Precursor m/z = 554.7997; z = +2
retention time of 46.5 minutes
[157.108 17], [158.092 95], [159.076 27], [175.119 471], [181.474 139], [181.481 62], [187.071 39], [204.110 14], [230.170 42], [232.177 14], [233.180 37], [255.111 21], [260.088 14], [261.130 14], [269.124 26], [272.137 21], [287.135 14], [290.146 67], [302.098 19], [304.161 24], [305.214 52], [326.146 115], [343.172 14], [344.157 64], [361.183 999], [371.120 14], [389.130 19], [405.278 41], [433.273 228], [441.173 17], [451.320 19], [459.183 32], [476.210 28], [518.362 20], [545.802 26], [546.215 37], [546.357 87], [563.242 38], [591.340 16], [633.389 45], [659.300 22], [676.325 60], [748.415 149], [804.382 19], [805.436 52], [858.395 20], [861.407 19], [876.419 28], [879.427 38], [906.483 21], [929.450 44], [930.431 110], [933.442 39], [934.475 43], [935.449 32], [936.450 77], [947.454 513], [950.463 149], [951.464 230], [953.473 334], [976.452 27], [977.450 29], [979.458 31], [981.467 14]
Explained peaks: 175.119 [y1 +R], 304.161 [y2 +E], 361.183 [y3 +G], 476.210 [y4 +D], 563.242 [y5 +S], 676.325 [y6 +I], 433.273 [b1 +[TMTpro]-Q], 546.357 [b2 +I], 633.389 [b3 +S], 748.415 [b4 +D], 805.436 [b5 +G], 934.475 [b6 +E], 157.108 [y1-H2O], 158.092 [y1-NH3], 287.135 [y2-NH3], 343.172 [y3-H2O], 344.157 [y3-NH3], 459.183 [y4-NH3], 546.215 [y5-NH3], 659.300 [y6-NH3], 405.278 [a1], 518.362 [a2], 906.483 [a6], 159.076 [internal GE-CO], 187.071 [internal GE], 260.088 [internal SDG], 302.098 [internal DGE], 389.130 [internal SDGE], 305.214 [tag ion]
Candidate sequences:
* [TMTpro]-QISDGER	99%
Precursor mass error: +0.3 ppm
Share of listed intensity explained: 53%
Observed mass: 1107.585 Da
Order taken from the database: none

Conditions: The study covers Homo sapiens and Mus musculus. The study tests whether the enzyme PCMT1 forms the C-terminal cyclic imide degron recognised by cereblon (CRBN), and how PCMT1 and CRBN regulate substrates such as GLUL and PPA1. The deposited runs are high-pH fractions of one TMT-multiplexed proteome of hippocampus from wild-type and Crbn knockout mice, with 4 mice per genotype. Recorded for this sample: run type: fraction series; material: hippocampus; tmt channels: wild type and Crbn knockout mice (4 each); fraction: 4. The peptides result from digestion with trypsin. The instrument was Orbitrap Eclipse, and the fragmentation method was HCD.